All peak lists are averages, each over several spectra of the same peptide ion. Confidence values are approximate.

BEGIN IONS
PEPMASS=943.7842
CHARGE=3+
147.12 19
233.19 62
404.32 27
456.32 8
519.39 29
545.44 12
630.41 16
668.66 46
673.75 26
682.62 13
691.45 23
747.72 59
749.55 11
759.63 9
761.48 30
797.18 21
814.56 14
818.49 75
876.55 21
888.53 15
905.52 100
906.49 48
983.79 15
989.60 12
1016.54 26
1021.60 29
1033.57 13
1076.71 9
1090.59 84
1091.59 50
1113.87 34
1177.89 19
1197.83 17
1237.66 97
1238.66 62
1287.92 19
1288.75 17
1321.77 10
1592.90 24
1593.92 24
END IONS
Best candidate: TGPYGQIFRPDNFVFGQSGAGNN(+0.98)WAK [0.90]; TGPYGQIFRPDNFVFGQSGAGN(+0.98)NWAK [0.10]
PTMs: deamidation on N23; Theoretical neutral mass: 2828.3307 Da; Intensity explained: 77%; Bonds covered: 15 of 25; Residues whose order the peaks leave open: T1-P3, Y4-G5, I7-F8, R9-N12, A20-N22, W24-A25
Fragment assignments (first sequence): 147.12 [y1]; 404.32 [y3]; 519.39 [y4]; 761.48 [y7]; 818.49 [y8]; 905.52 [y9]; 1033.57 [y10]; 1090.59 [y11]; 1237.66 [y12]; 668.66 [y13++]; 983.79 [y18++]; 1113.87 [y20++]; 1177.89 [y21++]; 1287.92 [y23++]; 673.75 [b12++]; 747.72 [b13++]; 1592.90 [b14]; 797.18 [b14++]; 888.53 [y9-NH3]; 1016.54 [y10-NH3]; 906.49 [y9 13C]; 1091.59 [y11 13C]; 1238.66 [y12 13C]; 1593.92 [b14 13C]

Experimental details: Source organism: Zea mays. The method of fragmentation was HCD. Fragment m/z values are accurate only to about 0.5.